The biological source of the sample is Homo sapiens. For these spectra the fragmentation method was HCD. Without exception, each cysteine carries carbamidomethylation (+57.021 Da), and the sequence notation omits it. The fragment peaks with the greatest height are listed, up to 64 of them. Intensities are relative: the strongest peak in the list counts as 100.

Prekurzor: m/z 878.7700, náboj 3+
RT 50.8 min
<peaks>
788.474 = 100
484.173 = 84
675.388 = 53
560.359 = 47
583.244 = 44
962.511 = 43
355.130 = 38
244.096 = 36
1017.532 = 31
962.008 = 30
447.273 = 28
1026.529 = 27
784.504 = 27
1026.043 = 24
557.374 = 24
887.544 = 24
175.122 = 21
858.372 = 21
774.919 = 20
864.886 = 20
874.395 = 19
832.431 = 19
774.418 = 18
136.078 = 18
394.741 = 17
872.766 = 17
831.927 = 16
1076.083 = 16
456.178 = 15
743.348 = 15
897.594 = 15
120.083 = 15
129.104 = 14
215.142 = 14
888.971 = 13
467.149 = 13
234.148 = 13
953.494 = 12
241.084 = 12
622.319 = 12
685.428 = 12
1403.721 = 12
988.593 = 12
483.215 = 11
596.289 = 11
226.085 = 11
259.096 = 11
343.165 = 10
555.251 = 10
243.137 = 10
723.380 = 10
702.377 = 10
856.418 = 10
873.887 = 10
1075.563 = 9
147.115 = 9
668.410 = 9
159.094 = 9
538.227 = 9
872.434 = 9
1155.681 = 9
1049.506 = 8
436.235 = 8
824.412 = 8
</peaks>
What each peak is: 788.474 y7; 484.173 b4-17; 675.388 y6; 560.359 y5; 583.244 b5-17; 355.130 b3-17; 244.096 internal EN; 447.273 y4; 887.544 y8; 175.122 y1; 858.372 b7-17; 394.741 y7^2; 120.083 imm(F); 241.084 b2-17; 1403.721 y13; 988.593 y9; 226.085 internal EN-18; 343.165 internal NEV; 702.377 y13^2
Candidate: QENEVQFLDKGDENTVIDLGSKR
Conf.: good, 90%
Close rivals: none
Modifications: none | Calculated monoisotopic mass: 2633.2933 Da | Bonds covered: 8 of 22 | Protein: Fibrinogen-like protein 1 (FGL1, Q08830) | Residues: 56-78 | Species: Homo sapiens